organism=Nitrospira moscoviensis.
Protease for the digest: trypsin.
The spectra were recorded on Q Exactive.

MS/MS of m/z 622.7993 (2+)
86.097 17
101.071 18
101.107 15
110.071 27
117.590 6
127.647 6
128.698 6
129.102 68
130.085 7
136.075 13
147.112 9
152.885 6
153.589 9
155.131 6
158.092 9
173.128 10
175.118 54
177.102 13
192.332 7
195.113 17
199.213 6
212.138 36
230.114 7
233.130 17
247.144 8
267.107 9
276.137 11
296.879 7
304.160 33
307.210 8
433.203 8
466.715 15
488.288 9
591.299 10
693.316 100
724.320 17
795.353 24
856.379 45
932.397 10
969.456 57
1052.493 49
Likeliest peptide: KM(ox)LYPYEER
Match confidence: 99%
Chemical formula: C56H85N13O17S | Monoisotopic mass: 1243.5907 Da | Error: -5.3 ppm | Bonds covered: 6 of 8 | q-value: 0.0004
Peak labels:
86.097 17 imm. L/I
101.071 18 ?
101.107 15 a1
110.071 27 ?
117.590 6 ?
127.647 6 ?
128.698 6 ?
129.102 68 ?
130.085 7 ?
136.075 13 imm. Y
147.112 9 ?
152.885 6 ?
153.589 9 ?
155.131 6 ?
158.092 9 y1-NH3
173.128 10 ?
175.118 54 y1
177.102 13 ?
192.332 7 ?
195.113 17 ?
199.213 6 ?
212.138 36 b2-CH4SO
230.114 7 ?
233.130 17 ?
247.144 8 ?
267.107 9 ?
276.137 11 b2
296.879 7 ?
304.160 33 y2
307.210 8 ?
433.203 8 y3
466.715 15 ?
488.288 9 b4-CH4SO
591.299 10 ?
693.316 100 y5
724.320 17 ?
795.353 24 ?
856.379 45 y6
932.397 10 ?
969.456 57 y7
1052.493 49 y8-CH4SO